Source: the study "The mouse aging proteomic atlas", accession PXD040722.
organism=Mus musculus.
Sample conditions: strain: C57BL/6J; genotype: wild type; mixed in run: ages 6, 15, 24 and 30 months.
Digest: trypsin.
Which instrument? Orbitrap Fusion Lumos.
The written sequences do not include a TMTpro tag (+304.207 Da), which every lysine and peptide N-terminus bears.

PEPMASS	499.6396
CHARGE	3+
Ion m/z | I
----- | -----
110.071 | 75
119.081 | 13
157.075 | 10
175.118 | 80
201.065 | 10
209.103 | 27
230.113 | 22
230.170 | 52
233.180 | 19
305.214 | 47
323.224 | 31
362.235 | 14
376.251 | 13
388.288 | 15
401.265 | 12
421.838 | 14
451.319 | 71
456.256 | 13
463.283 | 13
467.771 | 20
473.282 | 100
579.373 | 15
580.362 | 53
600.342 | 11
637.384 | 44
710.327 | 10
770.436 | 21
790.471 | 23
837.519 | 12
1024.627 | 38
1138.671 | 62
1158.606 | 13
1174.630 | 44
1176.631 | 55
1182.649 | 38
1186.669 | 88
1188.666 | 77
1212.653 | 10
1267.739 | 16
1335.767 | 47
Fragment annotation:
175.12 → y1 +R
473.28 → y4 +NIA
376.25 → b1 +A
1024.63 → b4 +KTD
1138.67 → b5 +N
456.26 → y4-NH3
305.21 → whole tag
Candidate peptides:
1. AKTDNIAR: 95%
Elemental formula: C52[13C]14H115N15[15N]4O19; Intensity explained: 26%; Protein match: Protein FAM98B (Fam98b, Q80VD1); Protein positions: 244-251; Protein's organism: Mus musculus; Stretches of unproven order: K2-D4, I6-A7